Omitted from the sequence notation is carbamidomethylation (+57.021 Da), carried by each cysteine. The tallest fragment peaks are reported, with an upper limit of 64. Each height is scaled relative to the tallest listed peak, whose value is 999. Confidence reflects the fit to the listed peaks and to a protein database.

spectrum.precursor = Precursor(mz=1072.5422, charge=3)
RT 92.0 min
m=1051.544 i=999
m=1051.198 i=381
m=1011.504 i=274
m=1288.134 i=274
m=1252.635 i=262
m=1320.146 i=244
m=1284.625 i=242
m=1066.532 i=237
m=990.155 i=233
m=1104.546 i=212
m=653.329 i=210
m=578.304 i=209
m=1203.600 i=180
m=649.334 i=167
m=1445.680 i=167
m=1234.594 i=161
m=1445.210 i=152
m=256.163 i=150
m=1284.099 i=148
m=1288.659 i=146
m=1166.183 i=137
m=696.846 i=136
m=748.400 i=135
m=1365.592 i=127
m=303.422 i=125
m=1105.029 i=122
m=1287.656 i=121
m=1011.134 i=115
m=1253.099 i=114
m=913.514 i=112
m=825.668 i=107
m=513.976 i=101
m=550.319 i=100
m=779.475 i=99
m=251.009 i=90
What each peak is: 653.329 = y(11)++ | 696.846 = y(12)++ +S | 1104.546 = y(21)++ | 1234.594 = y(23)++ +M(ox)L | 1445.210 = y(28)++ | 256.163 = b(3)+ +ALA | 578.304 = b(7)+ | 649.334 = b(8)+ +A | 748.400 = b(9)+ +V | 1287.656 = y(11)-H2O+ | 1066.532 = precursor-H2O+++ | 1288.659 = y(11)-H2O+ M+1
Peptide: ALAAGGHAVM(ox)LGSLLAGTSESPGETEIYQGRR, probability 90%
Mods: oxidation on M10 | Elemental formula: C136H223N41O47S | Explained intensity: 30% | Cleavages seen: 8 of 31 | Source protein: Inosine-5'-monophosphate dehydrogenase (guaB, A0ABM5M3C1) | Position in protein: 353-384 | Measured neutral mass: 3214.605 Da | Stretches of unproven order: A1-A3, G5-H7, M10-L11, G12-E20, P22-R32

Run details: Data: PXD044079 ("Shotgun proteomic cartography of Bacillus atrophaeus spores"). Origin (species): Bacillus atrophaeus ATCC 9372. Sample conditions: strain: ATCC 9372; material: spores; extract: SDS-PAGE single band, trypsin digest. Digested with trypsin. Recorded on Q Exactive HF.